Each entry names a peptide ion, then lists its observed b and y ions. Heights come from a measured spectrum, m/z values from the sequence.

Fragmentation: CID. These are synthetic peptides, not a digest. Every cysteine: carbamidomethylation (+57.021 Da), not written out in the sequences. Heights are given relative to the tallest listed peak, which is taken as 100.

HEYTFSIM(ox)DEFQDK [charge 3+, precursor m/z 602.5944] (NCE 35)
215.590 -> I=4 (b3^2+)
262.140 -> I=25 (y2)
267.109 -> I=3 (b2)
269.137 -> I=3 (y4^2+)
339.648 -> I=3 (b5^2+)
383.164 -> I=13 (b6^2+)
390.198 -> I=15 (y3)
391.172 -> I=7 (y6^2+)
430.172 -> I=46 (b3)
439.706 -> I=15 (b7^2+)
464.689 -> I=78 (y7^2+)
513.224 -> I=94 (b8^2+)
521.232 -> I=46 (y8^2+)
531.220 -> I=16 (b4)
537.267 -> I=43 (y4)
564.747 -> I=39 (y9^2+)
570.737 -> I=24 (b9^2+)
635.258 -> I=25 (b10^2+)
638.282 -> I=4 (y10^2+)
666.309 -> I=19 (y5)
678.288 -> I=61 (b5)
688.806 -> I=3 (y11^2+)
708.792 -> I=12 (b11^2+)
765.320 -> I=54 (b6)
772.822 -> I=18 (b12^2+)
781.336 -> I=91 (y6)
830.335 -> I=25 (b13^2+)
878.404 -> I=34 (b7)
928.372 -> I=100 (y7)
1025.440 -> I=7 (b8)
1041.456 -> I=4 (y8)
1128.488 -> I=3 (y9)
1269.509 -> I=3 (b10)

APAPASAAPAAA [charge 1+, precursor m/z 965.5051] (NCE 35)
329.182 -> I=4 (y4)
337.187 -> I=8 (b4)
400.219 -> I=8 (y5)
408.224 -> I=5 (b5)
471.256 -> I=16 (y6)
495.256 -> I=13 (b6)
558.288 -> I=2 (y7)
566.293 -> I=38 (b7)
629.325 -> I=2 (y8)
637.330 -> I=80 (b8)
726.378 -> I=50 (y9)
734.383 -> I=17 (b9)
797.415 -> I=47 (y10)
805.420 -> I=52 (b10)
876.457 -> I=100 (b11)
894.468 -> I=7 (y11)

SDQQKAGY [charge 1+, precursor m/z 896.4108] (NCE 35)
310.140 -> I=1 (y3)
331.125 -> I=5 (b3)
438.235 -> I=22 (y4)
459.183 -> I=35 (b4)
566.293 -> I=5 (y5)
587.278 -> I=22 (b5)
658.315 -> I=100 (b6)
694.352 -> I=19 (y6)
715.337 -> I=97 (b7)

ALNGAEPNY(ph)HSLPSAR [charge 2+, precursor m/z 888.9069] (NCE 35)
356.193 -> I=1 (b4)
427.230 -> I=2 (b5)
430.241 -> I=42 (y4)
543.325 -> I=8 (y5)
556.273 -> I=4 (b6)
562.748 -> I=1 (y9^2+)
611.274 -> I=19 (y10^2+)
630.357 -> I=14 (y6)
653.325 -> I=2 (b7)
675.796 -> I=5 (y11^2+)
711.314 -> I=5 (y12^2+)
722.816 -> I=2 (b13^2+)
739.825 -> I=18 (y13^2+)
767.416 -> I=15 (y7)
796.846 -> I=23 (y14^2+)
853.388 -> I=5 (y15^2+)
1010.445 -> I=8 (y8)
1124.488 -> I=4 (y9)
1147.457 -> I=8 (b10)
1221.541 -> I=100 (y10)
1234.489 -> I=4 (b11)
1347.573 -> I=34 (b12)
1350.584 -> I=7 (y11)
1421.621 -> I=2 (y12)
1478.642 -> I=1 (y13)
1602.695 -> I=3 (b15)

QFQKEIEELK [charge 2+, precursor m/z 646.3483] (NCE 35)
260.197 -> I=4 (y2)
276.134 -> I=24 (b2)
316.187 -> I=2 (y5^2+)
389.239 -> I=8 (y3)
404.193 -> I=18 (b3)
444.755 -> I=4 (y7^2+)
452.232 -> I=2 (b7^2+)
508.785 -> I=23 (y8^2+)
518.282 -> I=26 (y4)
532.288 -> I=6 (b4)
573.295 -> I=25 (b9^2+)
582.319 -> I=49 (y9^2+)
631.366 -> I=12 (y5)
661.330 -> I=2 (b5)
760.409 -> I=26 (y6)
774.414 -> I=5 (b6)
888.504 -> I=82 (y7)
903.457 -> I=3 (b7)
1016.562 -> I=100 (y8)
1032.500 -> I=3 (b8)
1145.584 -> I=27 (b9)
1163.631 -> I=31 (y9)

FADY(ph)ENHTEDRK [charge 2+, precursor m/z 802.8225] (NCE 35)
303.214 -> I=22 (y2)
334.140 -> I=2 (b3)
418.241 -> I=13 (y3)
450.220 -> I=1 (y7^2+)
529.684 -> I=4 (b8^2+)
547.283 -> I=8 (y4)
577.169 -> I=3 (b4)
636.256 -> I=37 (y9^2+)
648.331 -> I=20 (y5)
693.770 -> I=22 (y10^2+)
706.212 -> I=8 (b5)
729.770 -> I=40 (b11^2+)
785.390 -> I=100 (y6)
820.255 -> I=4 (b6)
899.433 -> I=14 (y7)
957.314 -> I=19 (b7)
1028.476 -> I=6 (y8)
1058.362 -> I=6 (b8)
1187.404 -> I=16 (b9)
1271.505 -> I=1 (y9)
1302.431 -> I=42 (b10)

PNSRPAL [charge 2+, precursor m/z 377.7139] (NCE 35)
132.102 -> I=9 (y1)
203.139 -> I=2 (y2)
212.103 -> I=36 (b2)
228.650 -> I=4 (y4^2+)
299.135 -> I=6 (b3)
300.192 -> I=17 (y3)
312.167 -> I=47 (b6^2+)
455.236 -> I=15 (b4)
456.293 -> I=11 (y4)
543.325 -> I=100 (y5)
623.326 -> I=28 (b6)
657.368 -> I=75 (y6)

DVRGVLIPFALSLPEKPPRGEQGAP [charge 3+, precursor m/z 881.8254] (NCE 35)
425.761 -> I=4 (b8^2+)
454.733 -> I=4 (y9^2+)
499.295 -> I=7 (b9^2+)
518.780 -> I=7 (y10^2+)
534.814 -> I=15 (b10^2+)
591.356 -> I=7 (b11^2+)
631.828 -> I=19 (y12^2+)
634.872 -> I=7 (b12^2+)
640.378 -> I=11 (b6)
688.370 -> I=7 (y13^2+)
731.886 -> I=7 (y14^2+)
739.940 -> I=4 (b14^2+)
753.462 -> I=70 (b7)
788.428 -> I=7 (y15^2+)
811.406 -> I=19 (y8)
823.947 -> I=7 (y16^2+)
850.515 -> I=7 (b8)
908.458 -> I=89 (y9)
946.007 -> I=7 (y18^2+)
997.583 -> I=11 (b9)
1036.553 -> I=11 (y10)
1043.612 -> I=4 (b19^2+)
1068.620 -> I=22 (b10)
1136.644 -> I=11 (b21^2+)
1165.596 -> I=7 (y11)
1181.704 -> I=7 (b11)
1262.649 -> I=100 (y12)
1264.703 -> I=30 (b24^2+)
1268.736 -> I=11 (b12)
1381.820 -> I=37 (b13)
1462.765 -> I=4 (y14)
1607.916 -> I=4 (b15)

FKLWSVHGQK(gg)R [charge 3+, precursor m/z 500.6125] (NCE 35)
276.171 -> I=15 (b2)
370.202 -> I=10 (y5^2+)
389.255 -> I=6 (b3)
419.736 -> I=2 (y6^2+)
449.750 -> I=5 (b7^2+)
463.252 -> I=10 (y7^2+)
478.261 -> I=1 (b8^2+)
545.315 -> I=2 (y3)
556.291 -> I=43 (y8^2+)
575.334 -> I=1 (b4)
602.337 -> I=11 (y4)
612.833 -> I=100 (y9^2+)
676.881 -> I=7 (y10^2+)
739.396 -> I=4 (y5)
761.434 -> I=2 (b6)
925.496 -> I=2 (y7)

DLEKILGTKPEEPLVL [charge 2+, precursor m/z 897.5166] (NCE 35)
358.161 -> I=5 (b3)
441.307 -> I=18 (y4)
486.256 -> I=10 (b4)
513.297 -> I=6 (y9^2+)
570.350 -> I=3 (y5)
598.350 -> I=2 (y11^2+)
599.340 -> I=35 (b5)
612.845 -> I=1 (b11^2+)
654.892 -> I=2 (y12^2+)
677.367 -> I=3 (b12^2+)
699.392 -> I=2 (y6)
712.424 -> I=56 (b6)
718.940 -> I=8 (y13^2+)
725.893 -> I=6 (b13^2+)
769.445 -> I=15 (b7)
782.435 -> I=25 (b14^2+)
783.461 -> I=4 (y14^2+)
796.445 -> I=38 (y7)
831.969 -> I=100 (b15^2+)
840.003 -> I=13 (y15^2+)
870.493 -> I=36 (b8)
924.540 -> I=23 (y8)
998.588 -> I=46 (b9)
1025.588 -> I=14 (y9)
1082.609 -> I=64 (y10)
1095.641 -> I=1 (b10)
1195.693 -> I=52 (y11)
1224.683 -> I=9 (b11)
1308.777 -> I=19 (y12)
1353.726 -> I=51 (b12)
1436.872 -> I=2 (y13)
1563.863 -> I=2 (b14)

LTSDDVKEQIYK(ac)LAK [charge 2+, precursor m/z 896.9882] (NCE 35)
331.234 -> I=10 (y3)
417.198 -> I=7 (b4)
501.340 -> I=19 (y4)
517.798 -> I=7 (y8^2+)
532.225 -> I=12 (b5)
581.845 -> I=10 (y9^2+)
631.293 -> I=38 (b6)
646.822 -> I=2 (b11^2+)
664.403 -> I=40 (y5)
688.893 -> I=23 (y11^2+)
731.875 -> I=10 (b12^2+)
746.406 -> I=11 (y12^2+)
759.388 -> I=8 (b7)
777.487 -> I=25 (y6)
788.417 -> I=4 (b13^2+)
789.922 -> I=59 (y13^2+)
823.935 -> I=4 (b14^2+)
840.446 -> I=19 (y14^2+)
888.431 -> I=42 (b8)
905.545 -> I=24 (y7)
1016.490 -> I=28 (b9)
1034.588 -> I=100 (y8)
1129.573 -> I=20 (b10)
1162.683 -> I=89 (y9)
1261.751 -> I=41 (y10)
1292.637 -> I=15 (b11)
1376.778 -> I=10 (y11)
1462.742 -> I=17 (b12)
1491.805 -> I=3 (y12)
1575.826 -> I=16 (b13)
1578.837 -> I=7 (y13)
1646.864 -> I=10 (b14)

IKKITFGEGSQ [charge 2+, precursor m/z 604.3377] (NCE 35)
234.108 -> I=14 (y2)
242.186 -> I=33 (b2)
291.130 -> I=19 (y3)
370.281 -> I=24 (b3)
420.173 -> I=9 (y4)
459.276 -> I=21 (b8^2+)
477.194 -> I=56 (y5)
483.365 -> I=79 (b4)
487.787 -> I=8 (b9^2+)
531.303 -> I=38 (b10^2+)
547.796 -> I=74 (y10^2+)
584.413 -> I=45 (b5)
624.262 -> I=55 (y6)
725.310 -> I=81 (y7)
731.481 -> I=63 (b6)
788.503 -> I=12 (b7)
838.394 -> I=31 (y8)
917.545 -> I=60 (b8)
966.489 -> I=100 (y9)
974.567 -> I=21 (b9)
1061.599 -> I=59 (b10)
1094.584 -> I=4 (y10)

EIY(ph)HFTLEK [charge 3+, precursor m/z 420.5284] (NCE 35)
147.113 -> I=9 (y1)
195.123 -> I=4 (y3^2+)
243.134 -> I=3 (b2)
245.647 -> I=2 (y4^2+)
276.155 -> I=8 (y2)
319.181 -> I=18 (y5^2+)
385.649 -> I=1 (b5^2+)
387.711 -> I=10 (y6^2+)
389.239 -> I=59 (y3)
486.164 -> I=2 (b3)
490.287 -> I=14 (y4)
509.226 -> I=100 (y7^2+)
557.236 -> I=2 (b8^2+)
565.768 -> I=4 (y8^2+)
623.223 -> I=3 (b4)
637.356 -> I=7 (y5)